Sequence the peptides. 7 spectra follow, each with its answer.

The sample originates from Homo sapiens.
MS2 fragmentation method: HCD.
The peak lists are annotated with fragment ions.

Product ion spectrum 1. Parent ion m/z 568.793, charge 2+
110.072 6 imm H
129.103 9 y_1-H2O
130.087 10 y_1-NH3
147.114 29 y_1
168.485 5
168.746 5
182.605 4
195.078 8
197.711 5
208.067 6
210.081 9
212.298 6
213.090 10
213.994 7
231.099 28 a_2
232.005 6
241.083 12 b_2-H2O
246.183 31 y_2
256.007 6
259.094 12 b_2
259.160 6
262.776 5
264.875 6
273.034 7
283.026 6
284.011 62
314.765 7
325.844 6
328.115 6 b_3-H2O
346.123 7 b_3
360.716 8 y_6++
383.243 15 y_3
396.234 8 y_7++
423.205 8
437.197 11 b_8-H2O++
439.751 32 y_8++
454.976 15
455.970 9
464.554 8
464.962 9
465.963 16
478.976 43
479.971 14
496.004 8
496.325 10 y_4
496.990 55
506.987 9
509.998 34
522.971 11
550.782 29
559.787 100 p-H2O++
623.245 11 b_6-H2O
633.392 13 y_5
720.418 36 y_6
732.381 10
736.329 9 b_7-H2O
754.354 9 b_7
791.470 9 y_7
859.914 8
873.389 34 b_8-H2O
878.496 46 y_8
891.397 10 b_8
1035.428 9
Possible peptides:
- EESASHLHVK, probability 99%

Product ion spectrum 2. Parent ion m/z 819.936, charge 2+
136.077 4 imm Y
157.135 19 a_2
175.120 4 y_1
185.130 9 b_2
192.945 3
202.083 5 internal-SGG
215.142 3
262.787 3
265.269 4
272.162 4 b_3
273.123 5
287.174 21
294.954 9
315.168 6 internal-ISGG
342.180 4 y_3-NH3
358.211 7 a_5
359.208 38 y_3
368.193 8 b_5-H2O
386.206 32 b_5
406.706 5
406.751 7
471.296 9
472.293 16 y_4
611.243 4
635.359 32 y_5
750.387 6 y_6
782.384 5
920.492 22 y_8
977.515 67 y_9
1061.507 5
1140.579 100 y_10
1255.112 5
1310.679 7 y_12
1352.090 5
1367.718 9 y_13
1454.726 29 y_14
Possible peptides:
- AISGGIYGGLDYLPSR, probability 99%

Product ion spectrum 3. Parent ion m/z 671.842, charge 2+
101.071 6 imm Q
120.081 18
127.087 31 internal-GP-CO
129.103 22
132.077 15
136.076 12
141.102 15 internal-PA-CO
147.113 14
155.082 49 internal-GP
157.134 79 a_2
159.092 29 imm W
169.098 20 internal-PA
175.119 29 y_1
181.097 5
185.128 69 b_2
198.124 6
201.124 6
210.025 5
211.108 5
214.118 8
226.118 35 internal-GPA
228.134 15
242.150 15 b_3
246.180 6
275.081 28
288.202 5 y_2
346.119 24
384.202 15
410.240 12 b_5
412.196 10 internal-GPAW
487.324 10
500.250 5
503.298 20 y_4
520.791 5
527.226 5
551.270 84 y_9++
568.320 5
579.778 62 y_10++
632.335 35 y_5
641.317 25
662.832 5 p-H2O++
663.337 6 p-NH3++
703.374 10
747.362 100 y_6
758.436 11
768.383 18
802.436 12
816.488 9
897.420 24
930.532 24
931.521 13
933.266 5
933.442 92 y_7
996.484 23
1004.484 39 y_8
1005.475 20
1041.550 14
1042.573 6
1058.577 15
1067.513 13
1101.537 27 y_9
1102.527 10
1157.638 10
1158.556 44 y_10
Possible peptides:
- ALGPAWDESQLR, probability 99%

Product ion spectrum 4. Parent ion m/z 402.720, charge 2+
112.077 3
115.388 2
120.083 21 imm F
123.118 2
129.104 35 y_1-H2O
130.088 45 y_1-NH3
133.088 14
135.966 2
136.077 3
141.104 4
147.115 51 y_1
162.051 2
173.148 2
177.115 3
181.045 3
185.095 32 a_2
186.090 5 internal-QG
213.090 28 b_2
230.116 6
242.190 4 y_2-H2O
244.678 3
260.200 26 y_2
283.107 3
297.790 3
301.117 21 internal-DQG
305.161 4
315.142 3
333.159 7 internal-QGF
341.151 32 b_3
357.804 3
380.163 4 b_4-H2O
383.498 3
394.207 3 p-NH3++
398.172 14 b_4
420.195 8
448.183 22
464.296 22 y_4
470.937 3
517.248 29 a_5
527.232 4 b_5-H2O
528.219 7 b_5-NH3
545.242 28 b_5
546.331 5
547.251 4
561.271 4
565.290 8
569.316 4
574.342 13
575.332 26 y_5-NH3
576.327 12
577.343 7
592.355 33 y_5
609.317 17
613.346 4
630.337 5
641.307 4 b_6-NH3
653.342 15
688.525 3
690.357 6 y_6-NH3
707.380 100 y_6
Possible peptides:
- PDQGFIK, probability 99%

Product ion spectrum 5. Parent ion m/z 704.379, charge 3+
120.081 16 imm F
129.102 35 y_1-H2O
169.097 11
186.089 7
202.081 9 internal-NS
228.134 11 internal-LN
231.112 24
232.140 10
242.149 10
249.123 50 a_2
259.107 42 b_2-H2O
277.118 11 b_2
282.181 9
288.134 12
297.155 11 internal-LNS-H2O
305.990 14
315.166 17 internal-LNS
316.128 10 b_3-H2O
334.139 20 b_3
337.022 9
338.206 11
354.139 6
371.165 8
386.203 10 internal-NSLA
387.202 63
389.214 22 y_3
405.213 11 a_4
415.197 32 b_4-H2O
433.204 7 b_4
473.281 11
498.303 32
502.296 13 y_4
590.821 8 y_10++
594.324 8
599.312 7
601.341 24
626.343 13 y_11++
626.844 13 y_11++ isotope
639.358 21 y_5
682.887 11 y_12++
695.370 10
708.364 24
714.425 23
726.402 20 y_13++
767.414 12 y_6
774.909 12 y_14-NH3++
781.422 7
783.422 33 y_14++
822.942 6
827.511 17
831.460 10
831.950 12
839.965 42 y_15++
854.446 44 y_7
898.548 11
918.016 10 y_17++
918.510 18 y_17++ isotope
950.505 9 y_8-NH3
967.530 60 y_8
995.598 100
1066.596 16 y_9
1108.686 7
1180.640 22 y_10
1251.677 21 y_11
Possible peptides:
- EFGVLNSLANVLSQHLNQK, probability 99%

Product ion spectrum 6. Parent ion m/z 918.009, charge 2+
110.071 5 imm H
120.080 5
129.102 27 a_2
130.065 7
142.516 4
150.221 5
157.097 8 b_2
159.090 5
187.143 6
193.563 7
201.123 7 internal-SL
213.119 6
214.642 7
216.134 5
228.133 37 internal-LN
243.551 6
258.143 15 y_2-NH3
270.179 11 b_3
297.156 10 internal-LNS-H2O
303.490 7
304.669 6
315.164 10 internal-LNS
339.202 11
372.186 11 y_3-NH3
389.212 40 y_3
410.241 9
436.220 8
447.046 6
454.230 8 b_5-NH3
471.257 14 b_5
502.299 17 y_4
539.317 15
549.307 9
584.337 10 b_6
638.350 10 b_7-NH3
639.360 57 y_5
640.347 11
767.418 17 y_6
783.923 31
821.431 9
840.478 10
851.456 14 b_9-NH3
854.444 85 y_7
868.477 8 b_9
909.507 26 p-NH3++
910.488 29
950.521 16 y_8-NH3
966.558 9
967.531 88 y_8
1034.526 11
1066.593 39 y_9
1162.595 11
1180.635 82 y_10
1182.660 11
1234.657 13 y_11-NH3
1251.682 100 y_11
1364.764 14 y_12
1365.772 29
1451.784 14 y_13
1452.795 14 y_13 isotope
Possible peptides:
- GVLNSLANVLSQHLNQK, probability 99%

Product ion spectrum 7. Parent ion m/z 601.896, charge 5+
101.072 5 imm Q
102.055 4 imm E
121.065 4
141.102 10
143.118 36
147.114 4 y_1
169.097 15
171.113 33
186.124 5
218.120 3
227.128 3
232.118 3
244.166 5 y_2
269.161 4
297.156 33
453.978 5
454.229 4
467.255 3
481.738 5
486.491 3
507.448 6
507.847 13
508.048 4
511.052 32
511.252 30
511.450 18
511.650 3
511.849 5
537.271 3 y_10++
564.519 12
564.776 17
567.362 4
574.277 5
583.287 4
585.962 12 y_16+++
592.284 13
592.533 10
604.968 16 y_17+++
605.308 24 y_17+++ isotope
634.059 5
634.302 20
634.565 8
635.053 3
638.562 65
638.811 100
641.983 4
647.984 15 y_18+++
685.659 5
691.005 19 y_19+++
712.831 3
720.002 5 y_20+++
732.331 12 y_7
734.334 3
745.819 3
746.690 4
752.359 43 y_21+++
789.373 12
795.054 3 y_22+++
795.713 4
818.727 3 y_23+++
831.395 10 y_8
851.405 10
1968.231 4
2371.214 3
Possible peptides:
- [Acetyl]-GGKVAPAQPSEEGPGRKDENKVDGMNAPK, probability 90%